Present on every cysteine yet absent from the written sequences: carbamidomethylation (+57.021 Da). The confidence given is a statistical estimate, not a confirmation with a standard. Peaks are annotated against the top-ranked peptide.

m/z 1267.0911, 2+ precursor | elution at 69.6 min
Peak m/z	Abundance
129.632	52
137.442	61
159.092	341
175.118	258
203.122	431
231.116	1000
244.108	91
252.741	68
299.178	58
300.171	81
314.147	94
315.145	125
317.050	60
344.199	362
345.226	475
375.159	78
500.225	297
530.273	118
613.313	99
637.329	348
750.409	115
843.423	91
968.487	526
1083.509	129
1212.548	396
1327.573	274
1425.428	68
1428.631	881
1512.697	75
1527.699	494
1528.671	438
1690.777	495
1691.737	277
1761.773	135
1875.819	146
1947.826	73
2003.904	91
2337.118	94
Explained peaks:
| m/z | ion |
|---|---|
| 175.12 | y1 +R |
| 345.23 | y3 +GI |
| 637.33 | y5 +YE |
| 750.41 | y6 +I |
| 968.49 | y8 +SM |
| 1083.51 | y9 +D |
| 1212.55 | y10 +E |
| 1327.57 | y11 +D |
| 1428.63 | y12 +T |
| 1527.70 | y13 +V |
| 1690.78 | y14 +Y |
| 1761.77 | y15 +A |
| 1875.82 | y16 +N |
| 2003.90 | y18 +GA |
| 231.12 | b2 +MV |
| 344.20 | b3 +I |
| 530.27 | b4 +W |
| 843.42 | b8 |
| 203.12 | a2 |
| 244.11 | int(WG) |
| 300.17 | int(IW) |
| 314.15 | int(GANA) |
| 315.15 | int(WGA) |
| 159.09 | immonium W |
Best match: MVIWGANAYVTDEDSMIYEGIR, probability 99%
Precursor error: +0.5 ppm; Intensity explained: 81%; Backbone bonds with an ion: 16 of 21; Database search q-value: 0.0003; Taxon: Homo sapiens; Measured neutral mass: 2532.168 Da; Stretches of unproven order: M1-V2, G5-A6, S15-M16, Y18-E19, G20-I21

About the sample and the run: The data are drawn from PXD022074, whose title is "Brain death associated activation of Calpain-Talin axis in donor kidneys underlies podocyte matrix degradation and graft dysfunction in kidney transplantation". The sample originates from Homo sapiens. Recorded for this sample: run type: fraction series; material: kidney cortex biopsy, pooled; fraction: gel slice 18. Protein digestion was performed with trypsin. Data acquired on Q Exactive HF.